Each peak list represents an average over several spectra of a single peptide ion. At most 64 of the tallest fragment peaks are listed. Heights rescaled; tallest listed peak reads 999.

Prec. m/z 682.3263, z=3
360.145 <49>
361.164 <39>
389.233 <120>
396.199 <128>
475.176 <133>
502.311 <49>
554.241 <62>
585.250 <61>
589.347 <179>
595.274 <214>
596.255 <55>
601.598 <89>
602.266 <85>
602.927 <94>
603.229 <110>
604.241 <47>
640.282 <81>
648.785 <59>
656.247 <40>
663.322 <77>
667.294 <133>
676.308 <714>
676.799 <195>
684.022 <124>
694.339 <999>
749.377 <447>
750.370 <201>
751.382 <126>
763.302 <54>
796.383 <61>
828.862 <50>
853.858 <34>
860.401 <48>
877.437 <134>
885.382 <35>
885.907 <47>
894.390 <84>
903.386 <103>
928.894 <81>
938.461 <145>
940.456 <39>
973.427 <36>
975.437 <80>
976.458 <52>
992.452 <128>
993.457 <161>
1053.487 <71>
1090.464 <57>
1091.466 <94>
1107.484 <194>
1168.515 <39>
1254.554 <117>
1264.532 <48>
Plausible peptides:
* K[+42.0106]EHASVPFDDQC[+57.0215]SILEK | 0.75
* [+42.0106]-KEHASVPFDDQC[+57.0215]SILEK | 0.20
Localization is not certain.
Fragment annotation for the first candidate:
360.145 <49> <internal-PFD>
361.164 <39> <n/a>
389.233 <120> <y3+>
396.199 <128> <b7++>
475.176 <133> <internal-PFDD>
502.311 <49> <y4+>
554.241 <62> <y9++>
585.250 <61> <n/a>
589.347 <179> <y5+>
595.274 <214> <b5+>
596.255 <55> <n/a>
601.598 <89> <n/a>
602.266 <85> <n/a>
602.927 <94> <n/a>
603.229 <110> <internal-PFDDQ>
604.241 <47> <internal-PFDDQ isotope>
640.282 <81> <b11-NH3++>
648.785 <59> <b11++>
656.247 <40> <n/a>
663.322 <77> <n/a>
667.294 <133> <y11-H2O++>
676.308 <714> <y11++>
676.799 <195> <y11++ isotope>
684.022 <124> <n/a>
694.339 <999> <b6+>
749.377 <447> <y6+>
750.370 <201> <y6+ isotope>
751.382 <126> <y6+ 2nd isotope>
763.302 <54> <b13-H2O++>
796.383 <61> <n/a>
828.862 <50> <b14++>
853.858 <34> <n/a>
860.401 <48> <y7-NH3+>
877.437 <134> <y7+>
885.382 <35> <b15++>
885.907 <47> <n/a>
894.390 <84> <n/a>
903.386 <103> <n/a>
928.894 <81> <n/a>
938.461 <145> <b8+>
940.456 <39> <n/a>
973.427 <36> <n/a>
975.437 <80> <y8-NH3+>
976.458 <52> <n/a>
992.452 <128> <y8+>
993.457 <161> <n/a>
1053.487 <71> <b9+>
1090.464 <57> <y9-NH3+>
1091.466 <94> <n/a>
1107.484 <194> <y9+>
1168.515 <39> <b10+>
1254.554 <117> <y10+>
1264.532 <48> <n/a>

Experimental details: Biological source: Zea mays. Which fragmentation method? CID.